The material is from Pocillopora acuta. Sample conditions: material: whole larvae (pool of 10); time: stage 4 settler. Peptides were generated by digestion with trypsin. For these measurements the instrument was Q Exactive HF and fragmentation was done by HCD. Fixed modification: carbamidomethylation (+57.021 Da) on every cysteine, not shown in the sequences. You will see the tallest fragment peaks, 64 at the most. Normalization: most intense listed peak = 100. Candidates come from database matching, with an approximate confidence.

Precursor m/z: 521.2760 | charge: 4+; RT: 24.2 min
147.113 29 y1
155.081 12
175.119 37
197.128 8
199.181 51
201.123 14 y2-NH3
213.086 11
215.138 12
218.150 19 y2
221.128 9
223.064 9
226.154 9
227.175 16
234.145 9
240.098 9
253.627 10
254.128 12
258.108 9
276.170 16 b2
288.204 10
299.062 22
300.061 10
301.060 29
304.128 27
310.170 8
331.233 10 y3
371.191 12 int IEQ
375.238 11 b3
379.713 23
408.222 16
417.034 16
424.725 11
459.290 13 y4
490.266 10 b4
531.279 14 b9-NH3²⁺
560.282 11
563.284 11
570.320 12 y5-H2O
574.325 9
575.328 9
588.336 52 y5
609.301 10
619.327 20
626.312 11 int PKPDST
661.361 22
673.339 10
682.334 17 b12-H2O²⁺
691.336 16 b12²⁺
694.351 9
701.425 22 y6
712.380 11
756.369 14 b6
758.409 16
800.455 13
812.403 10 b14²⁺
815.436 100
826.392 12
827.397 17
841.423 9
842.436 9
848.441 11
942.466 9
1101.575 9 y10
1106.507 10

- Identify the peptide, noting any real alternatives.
  FKVDEHPKPDSTIEQLAK
Assignment confidence: high